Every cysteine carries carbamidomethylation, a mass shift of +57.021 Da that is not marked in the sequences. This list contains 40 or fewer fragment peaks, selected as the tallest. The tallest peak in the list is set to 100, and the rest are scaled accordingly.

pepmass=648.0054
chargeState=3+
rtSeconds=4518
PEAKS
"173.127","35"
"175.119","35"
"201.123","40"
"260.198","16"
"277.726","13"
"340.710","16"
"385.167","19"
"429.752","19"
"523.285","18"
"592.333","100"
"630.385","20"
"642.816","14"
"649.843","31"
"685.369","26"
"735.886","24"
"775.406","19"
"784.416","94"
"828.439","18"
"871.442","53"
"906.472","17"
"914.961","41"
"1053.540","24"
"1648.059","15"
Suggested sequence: LSSSPTADLPDLDRWLR
Assignment confidence: 0.99
Calculated monoisotopic mass: 1940.9956 Da; Explained intensity: 79%; Protein match: Fatty acid synthase subunit beta (ASPBRDRAFT_194025, A0A1L9UV02); Measured neutral mass: 1940.994 Da
Marked peaks: a2 = 173.127; y1 = 175.119; b2 = 201.123; y6++ = 429.752; y9++ = 592.333; y4 = 630.385; y10++ = 649.843; y11++ = 685.369; y12++ = 735.886; y13-H2O++ = 775.406; y13++ = 784.416; y15++ = 871.442; y16++ = 914.961; y8-NH3 = 1053.540

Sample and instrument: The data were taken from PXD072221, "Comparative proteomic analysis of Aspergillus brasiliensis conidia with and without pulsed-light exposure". This sample is of Aspergillus brasiliensis CBS 101740 origin. Conditions of this sample: strain: CBS 101740; material: conidia; treatment: pulsed light; dose: 1.24 J/cm2. Digestion of the proteins employed trypsin. Instrument: Q Exactive HF.